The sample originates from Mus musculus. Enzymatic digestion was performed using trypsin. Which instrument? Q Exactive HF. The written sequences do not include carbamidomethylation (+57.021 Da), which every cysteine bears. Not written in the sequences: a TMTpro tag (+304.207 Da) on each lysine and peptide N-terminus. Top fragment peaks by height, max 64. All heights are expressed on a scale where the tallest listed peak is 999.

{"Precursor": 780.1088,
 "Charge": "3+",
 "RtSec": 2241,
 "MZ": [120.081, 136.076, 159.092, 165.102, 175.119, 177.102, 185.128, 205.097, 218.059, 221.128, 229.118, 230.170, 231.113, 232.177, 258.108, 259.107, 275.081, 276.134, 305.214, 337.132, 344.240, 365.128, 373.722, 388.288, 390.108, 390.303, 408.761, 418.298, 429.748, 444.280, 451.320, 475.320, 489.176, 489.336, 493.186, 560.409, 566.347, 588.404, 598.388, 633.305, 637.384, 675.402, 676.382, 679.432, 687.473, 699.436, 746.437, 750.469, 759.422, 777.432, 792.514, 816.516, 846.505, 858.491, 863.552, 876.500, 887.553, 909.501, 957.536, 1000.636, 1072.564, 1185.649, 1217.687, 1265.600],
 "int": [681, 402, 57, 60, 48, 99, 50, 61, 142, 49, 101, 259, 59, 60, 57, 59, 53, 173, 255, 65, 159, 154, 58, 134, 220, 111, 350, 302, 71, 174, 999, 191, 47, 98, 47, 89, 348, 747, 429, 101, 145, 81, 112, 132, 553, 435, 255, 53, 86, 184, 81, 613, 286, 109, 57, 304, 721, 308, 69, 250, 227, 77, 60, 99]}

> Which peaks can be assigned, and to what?
y1 +K (451.320), y2 +F (598.388), y3 +T (699.436), y4 +F (846.505), b1 +I (418.298), b2 +G (475.320), b3 +L (588.404), b4 +V (687.473), b5 +E (816.516), b6 +A (887.553), b7 +L (1000.636), b9 +CG (1217.687), y5-NH3 (957.536), a1 (390.303), a3 (560.409), GF-CO internal (177.102), AL internal (185.128), GF internal (205.097), CG internal (218.059), VE internal (229.118), FQ internal (276.134), CGF internal (365.128), CGFQ internal (493.186), imm F (120.081), intact tag (305.214)

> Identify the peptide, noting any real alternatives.
IGLVEALCGFQFTFK (secure, 99%)

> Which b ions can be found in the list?
b1, b2, b3, b4, b5, b6, b7 and b9.